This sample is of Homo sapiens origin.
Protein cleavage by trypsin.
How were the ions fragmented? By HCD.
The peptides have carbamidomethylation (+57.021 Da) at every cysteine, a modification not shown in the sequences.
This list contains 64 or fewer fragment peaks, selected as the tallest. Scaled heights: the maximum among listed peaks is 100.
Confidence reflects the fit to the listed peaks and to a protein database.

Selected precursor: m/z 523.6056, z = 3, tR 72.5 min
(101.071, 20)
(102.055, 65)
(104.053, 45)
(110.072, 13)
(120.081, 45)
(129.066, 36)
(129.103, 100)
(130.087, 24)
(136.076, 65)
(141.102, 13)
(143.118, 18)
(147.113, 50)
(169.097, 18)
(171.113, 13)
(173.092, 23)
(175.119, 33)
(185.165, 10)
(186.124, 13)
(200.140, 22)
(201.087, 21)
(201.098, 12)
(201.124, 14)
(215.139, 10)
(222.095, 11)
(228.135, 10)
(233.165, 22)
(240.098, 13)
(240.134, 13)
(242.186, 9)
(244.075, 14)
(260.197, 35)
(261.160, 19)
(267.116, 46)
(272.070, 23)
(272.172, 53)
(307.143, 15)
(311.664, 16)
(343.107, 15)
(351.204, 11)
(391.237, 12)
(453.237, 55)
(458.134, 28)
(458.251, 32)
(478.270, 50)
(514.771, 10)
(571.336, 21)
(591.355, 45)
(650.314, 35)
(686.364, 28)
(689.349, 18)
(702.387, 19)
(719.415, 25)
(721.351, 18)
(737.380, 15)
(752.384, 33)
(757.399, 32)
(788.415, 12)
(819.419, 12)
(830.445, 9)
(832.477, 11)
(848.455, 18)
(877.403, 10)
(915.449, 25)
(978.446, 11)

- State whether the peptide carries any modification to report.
  No.

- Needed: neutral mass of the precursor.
  Using (m/z − 1.00728) × 3, the mass is 1567.795 Da.

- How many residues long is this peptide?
  14 amino acid residues.

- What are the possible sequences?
  #1 AEKASYAEQLSMLK	0.99

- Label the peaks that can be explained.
  101.071: immonium Q, 102.055: immonium E, 104.053: immonium M, 129.103: y1-H2O, 130.087: y1-NH3, 136.076: immonium Y, 147.113: y1, 173.092: a2, 201.087: b2, 242.186: y2-H2O, 260.197: y2, 351.204: y6-H2O++, 391.237: y3, 478.270: y4, 591.355: y5, 650.314: b6, 702.387: y6-NH3, 719.415: y6, 721.351: b7, 830.445: y7-H2O, 848.455: y7, 978.446: b9

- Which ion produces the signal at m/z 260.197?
  m/z 260.197 = y2; the last 2 residues (LK), charge 1+.

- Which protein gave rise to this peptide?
  Nuclear mitotic apparatus protein 1 (NUMA1, Q14980), residues 1428 to 1441.

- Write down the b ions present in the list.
  b2, b6, b7 and b9.